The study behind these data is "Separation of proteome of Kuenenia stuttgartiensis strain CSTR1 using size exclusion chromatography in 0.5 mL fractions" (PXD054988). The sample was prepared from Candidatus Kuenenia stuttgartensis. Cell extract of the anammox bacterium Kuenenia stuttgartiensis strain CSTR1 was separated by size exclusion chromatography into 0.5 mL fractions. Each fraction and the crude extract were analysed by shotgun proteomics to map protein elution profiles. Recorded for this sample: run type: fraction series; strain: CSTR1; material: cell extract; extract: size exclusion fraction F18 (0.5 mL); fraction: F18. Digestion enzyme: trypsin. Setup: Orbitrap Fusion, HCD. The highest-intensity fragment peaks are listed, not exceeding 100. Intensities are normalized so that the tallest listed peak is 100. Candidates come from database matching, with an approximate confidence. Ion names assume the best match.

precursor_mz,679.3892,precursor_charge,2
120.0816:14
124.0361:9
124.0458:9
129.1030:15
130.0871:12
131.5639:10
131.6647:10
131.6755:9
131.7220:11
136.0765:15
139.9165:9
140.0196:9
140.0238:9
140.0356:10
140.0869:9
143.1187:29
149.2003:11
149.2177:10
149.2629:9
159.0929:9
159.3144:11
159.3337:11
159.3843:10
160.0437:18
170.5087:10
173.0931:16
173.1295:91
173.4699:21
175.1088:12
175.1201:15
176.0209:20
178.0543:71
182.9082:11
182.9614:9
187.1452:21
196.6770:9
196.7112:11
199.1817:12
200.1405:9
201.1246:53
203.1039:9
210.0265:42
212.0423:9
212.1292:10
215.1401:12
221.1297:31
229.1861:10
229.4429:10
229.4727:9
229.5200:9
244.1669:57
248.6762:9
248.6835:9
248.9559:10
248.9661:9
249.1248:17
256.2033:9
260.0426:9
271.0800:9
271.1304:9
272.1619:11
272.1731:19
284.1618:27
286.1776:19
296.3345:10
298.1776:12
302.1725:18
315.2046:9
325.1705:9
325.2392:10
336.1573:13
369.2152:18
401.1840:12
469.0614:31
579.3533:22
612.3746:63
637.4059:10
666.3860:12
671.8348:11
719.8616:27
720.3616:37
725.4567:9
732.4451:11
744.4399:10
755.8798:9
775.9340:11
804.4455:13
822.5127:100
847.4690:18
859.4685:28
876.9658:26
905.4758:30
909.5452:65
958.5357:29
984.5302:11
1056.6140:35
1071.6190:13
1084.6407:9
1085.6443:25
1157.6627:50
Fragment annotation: y2+ 244.1669, y3+ 315.2046, y6+ 612.3746, y7+ 725.4567, y8+ 822.5127, y9+ 909.5452, y10+ 1056.6140, y11+ 1157.6627, b2+ 201.1246, b3+ 302.1725, y1-H2O+ 129.1030, y1-NH3+ 130.0871, y3-NH3+ 298.1776, b3-H2O+ 284.1618, a2+ 173.1295, int(SLA) 272.1619, int(TFS) 336.1573, int(PSLA) 369.2152, int(PLPSLA) 579.3533, immonium F 120.0816
Candidate peptides: {"TVTFSPLPSLAPK": "very strong"}
Precursor mass error: -1.1 ppm | Bond coverage: 8 of 12 | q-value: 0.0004 | Order not fixed by the main ion series: T1-V2, P8-L10, P12-K13
Another precursor seems to contribute: TAILVDTIINQR (2+), giving b2+ 173.0931, y1+ 175.1201, b3+ 286.1776, y6+ 744.4399, y7+ 859.4685, y8+ 958.5357, y9+ 1071.6190